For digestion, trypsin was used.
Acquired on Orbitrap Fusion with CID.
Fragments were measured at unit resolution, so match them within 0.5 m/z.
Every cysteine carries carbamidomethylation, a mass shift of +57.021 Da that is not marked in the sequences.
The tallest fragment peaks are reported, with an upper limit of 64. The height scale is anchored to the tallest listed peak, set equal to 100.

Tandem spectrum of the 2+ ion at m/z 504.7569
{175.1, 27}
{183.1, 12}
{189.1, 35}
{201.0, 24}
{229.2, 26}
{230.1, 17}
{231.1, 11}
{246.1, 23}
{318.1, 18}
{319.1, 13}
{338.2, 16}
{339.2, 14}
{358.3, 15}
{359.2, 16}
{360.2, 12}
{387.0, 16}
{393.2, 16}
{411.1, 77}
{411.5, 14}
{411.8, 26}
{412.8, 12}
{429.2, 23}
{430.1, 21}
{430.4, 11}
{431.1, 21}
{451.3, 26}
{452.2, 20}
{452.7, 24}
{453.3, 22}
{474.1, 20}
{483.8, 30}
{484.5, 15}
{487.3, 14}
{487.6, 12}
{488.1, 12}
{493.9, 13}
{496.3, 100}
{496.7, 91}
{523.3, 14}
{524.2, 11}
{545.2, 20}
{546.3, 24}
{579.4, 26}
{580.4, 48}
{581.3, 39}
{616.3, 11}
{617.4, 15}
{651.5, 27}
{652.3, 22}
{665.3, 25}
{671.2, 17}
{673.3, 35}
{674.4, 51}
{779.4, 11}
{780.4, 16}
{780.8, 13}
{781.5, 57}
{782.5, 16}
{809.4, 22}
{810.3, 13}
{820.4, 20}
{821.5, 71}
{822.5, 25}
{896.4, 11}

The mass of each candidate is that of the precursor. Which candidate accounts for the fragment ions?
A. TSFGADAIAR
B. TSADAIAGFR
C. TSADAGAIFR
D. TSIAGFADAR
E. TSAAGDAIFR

The answer is A, TSFGADAIAR. Per candidate, the matched b and y ions number 12 for A, 5 for B, 5 for C, 8 for D and 5 for E.

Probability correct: 99%
Fragment matches:
175.1 y1
189.1 b2
229.2 y2-NH3
246.1 y2
318.1 b3-H2O
359.2 y3
393.2 b4
411.1 y8^2+
496.3 prec-H2O^2+
496.7 prec-NH3^2+
545.2 y5
579.4 b6
616.3 y6
673.3 y7
820.4 y8